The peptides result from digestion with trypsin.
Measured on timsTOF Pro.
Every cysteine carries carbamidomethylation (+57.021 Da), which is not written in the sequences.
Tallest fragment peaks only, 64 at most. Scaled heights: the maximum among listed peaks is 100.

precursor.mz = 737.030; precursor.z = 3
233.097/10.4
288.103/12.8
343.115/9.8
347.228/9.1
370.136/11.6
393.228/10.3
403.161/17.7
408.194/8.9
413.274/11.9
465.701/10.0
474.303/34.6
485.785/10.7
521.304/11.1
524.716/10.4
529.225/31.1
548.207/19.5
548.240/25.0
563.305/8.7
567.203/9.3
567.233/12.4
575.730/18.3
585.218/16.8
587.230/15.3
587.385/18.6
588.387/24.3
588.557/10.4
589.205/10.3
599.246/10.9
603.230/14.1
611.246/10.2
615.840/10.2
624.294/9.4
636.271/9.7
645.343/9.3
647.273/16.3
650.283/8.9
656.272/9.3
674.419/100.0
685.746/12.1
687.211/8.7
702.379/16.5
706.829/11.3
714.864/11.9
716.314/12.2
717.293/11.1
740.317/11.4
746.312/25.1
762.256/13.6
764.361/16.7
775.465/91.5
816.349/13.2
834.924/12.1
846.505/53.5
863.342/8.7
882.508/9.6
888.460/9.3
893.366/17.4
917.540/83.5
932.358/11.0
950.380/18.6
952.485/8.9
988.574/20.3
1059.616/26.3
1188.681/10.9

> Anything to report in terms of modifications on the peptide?
No modifications to list.

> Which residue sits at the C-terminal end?
It is arginine (R).

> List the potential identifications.
SSMEISEEGAEAAAATSLVISR - 99%

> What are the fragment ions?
{"288.10": "b3-H2O", "413.27": "int(SLVI)", "474.30": "y4", "485.79": "y10-H2O++", "521.30": "y11-H2O++", "548.24": "b5", "587.39": "y5", "674.42": "y6", "714.86": "y15-NH3++", "746.31": "b7-H2O", "775.47": "y7", "846.51": "y8", "893.37": "b8", "917.54": "y9", "932.36": "b9-H2O", "950.38": "b9", "952.49": "y19++", "988.57": "y10", "1059.62": "y11"}

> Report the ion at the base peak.
Peak at m/z 674.419, assigned y6: the last 6 residues (SLVISR), charge 1+.

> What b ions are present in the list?
b5, b8 and b9.

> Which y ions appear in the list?
y4, y5, y6, y7, y8, y9, y10, y11 and y19.

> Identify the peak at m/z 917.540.
Peak m/z 917.540 -> y9: the last 9 residues (AATSLVISR), charge 1+.